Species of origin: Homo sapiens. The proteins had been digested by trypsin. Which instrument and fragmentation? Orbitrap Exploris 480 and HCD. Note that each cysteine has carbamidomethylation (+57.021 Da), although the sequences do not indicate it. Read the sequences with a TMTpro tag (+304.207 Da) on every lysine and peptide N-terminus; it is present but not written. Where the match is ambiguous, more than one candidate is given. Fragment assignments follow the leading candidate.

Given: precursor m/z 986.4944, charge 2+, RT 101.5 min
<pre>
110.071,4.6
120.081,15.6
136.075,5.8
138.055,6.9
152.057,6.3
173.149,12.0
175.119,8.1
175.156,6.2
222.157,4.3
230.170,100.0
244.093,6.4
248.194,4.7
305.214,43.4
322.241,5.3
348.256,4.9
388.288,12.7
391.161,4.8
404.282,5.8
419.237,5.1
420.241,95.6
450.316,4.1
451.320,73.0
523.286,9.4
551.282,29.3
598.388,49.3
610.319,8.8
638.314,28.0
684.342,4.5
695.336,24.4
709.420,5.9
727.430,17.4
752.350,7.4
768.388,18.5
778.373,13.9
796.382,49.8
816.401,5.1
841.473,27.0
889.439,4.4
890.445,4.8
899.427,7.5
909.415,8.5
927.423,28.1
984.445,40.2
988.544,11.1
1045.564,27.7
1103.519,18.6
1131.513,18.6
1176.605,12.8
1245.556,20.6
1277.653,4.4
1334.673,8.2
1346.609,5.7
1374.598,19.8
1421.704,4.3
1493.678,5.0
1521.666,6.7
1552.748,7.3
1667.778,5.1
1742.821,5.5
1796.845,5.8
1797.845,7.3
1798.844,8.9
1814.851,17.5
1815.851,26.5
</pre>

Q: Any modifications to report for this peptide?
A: No reportable modification.

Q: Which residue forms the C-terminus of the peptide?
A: K, that is, lysine.

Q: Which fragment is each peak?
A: [(451.32, "y(1)"), (598.39, "y(2)"), (727.43, "y(3)"), (841.47, "y(4)"), (988.54, "y(5)"), (1045.56, "y(6)"), (523.29, "y(6) 2+"), (1176.61, "y(7)"), (1277.65, "y(8)"), (1334.67, "y(9)"), (1421.70, "y(10)"), (1552.75, "y(11)"), (420.24, "b(1)"), (551.28, "b(2)"), (638.31, "b(3)"), (695.34, "b(4)"), (796.38, "b(5)"), (927.42, "b(6)"), (984.45, "b(7)"), (1131.51, "b(8)"), (1245.56, "b(9)"), (1374.60, "b(10)"), (1521.67, "b(11)"), (709.42, "y(3)-H2O"), (778.37, "b(5)-H2O"), (909.42, "b(6)-H2O"), (610.32, "a(3)"), (768.39, "a(5)"), (899.43, "a(6)"), (1103.52, "a(8)"), (1346.61, "a(10)"), (1493.68, "a(11)"), (244.09, "int. NE"), (391.16, "int. FNE"), (120.08, "F immonium"), (305.21, "tag ion")]

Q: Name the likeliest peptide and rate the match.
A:
1. DMSGTMGFNEFK, confident